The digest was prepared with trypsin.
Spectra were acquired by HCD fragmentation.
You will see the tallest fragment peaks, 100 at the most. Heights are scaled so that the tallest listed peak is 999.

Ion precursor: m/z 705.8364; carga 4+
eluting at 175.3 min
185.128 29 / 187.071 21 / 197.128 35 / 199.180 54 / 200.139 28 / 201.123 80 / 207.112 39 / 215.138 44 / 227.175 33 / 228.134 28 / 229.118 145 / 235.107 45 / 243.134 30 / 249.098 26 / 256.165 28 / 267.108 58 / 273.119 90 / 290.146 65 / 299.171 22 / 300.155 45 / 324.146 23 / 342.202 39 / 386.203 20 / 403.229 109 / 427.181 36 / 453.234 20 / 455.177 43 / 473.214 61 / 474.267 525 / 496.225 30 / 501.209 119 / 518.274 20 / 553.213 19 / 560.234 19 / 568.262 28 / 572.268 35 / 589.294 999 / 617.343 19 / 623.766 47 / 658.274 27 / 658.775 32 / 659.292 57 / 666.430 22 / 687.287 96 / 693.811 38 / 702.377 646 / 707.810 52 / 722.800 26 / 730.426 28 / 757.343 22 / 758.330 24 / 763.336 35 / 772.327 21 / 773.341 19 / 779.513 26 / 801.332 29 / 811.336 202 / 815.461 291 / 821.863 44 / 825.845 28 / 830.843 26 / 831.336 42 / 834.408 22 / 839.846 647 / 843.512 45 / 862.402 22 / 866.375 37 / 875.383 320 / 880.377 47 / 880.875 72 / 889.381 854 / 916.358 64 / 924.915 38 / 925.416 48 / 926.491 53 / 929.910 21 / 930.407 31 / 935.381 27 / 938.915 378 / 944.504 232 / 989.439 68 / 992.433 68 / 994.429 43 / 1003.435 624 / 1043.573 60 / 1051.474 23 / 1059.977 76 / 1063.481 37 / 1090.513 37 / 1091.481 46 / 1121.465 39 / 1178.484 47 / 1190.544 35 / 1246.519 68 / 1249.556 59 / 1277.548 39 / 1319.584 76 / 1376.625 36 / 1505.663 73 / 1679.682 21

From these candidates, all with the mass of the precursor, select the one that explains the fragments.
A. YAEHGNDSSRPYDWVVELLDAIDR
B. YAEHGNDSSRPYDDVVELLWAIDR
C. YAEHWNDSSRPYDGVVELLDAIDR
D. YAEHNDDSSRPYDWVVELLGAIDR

C
Matched b and y ions stand at 16 for A, 5 for B, 22 for C and 5 for D.

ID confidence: 99%
Marked peaks: 290.15 y2, 403.23 y3, 474.27 y4, 589.29 y5, 702.38 y6, 815.46 y7, 944.50 y8, 1043.57 y9, 235.11 b2, 501.21 b4, 687.29 b5, 801.33 b6, 916.36 b7, 1246.52 b10, 623.77 b10^2, 811.34 b13^2, 839.85 b14^2, 560.23 b14^3, 889.38 b15^2, 938.92 b16^2, 1003.44 b17^2, 1059.98 b18^2, 273.12 y2-17, 386.20 y3-17, 572.27 y5-17, 926.49 y8-18, 830.84 b14-18^2, 831.34 b14-17^2, 880.38 b15-18^2, 880.88 b15-17^2, 929.91 b16-18^2, 930.41 b16-17^2, 994.43 b17-18^2, 1051.47 b18-17^2, 207.11 a2, 473.21 a4, 659.29 a5, 185.13 int. AI, 187.07 int. DA, 199.18 int. LL-28, 201.12 int. VE-28, 215.14 int. EL-28, 227.18 int. LL, 229.12 int. VE, 243.13 int. EL, 249.10 int. EH-18, 256.17 int. GVV, 267.11 int. EH, 300.16 int. LDA, 324.15 int. HW, 342.20 int. VEL, 553.21 int. HWND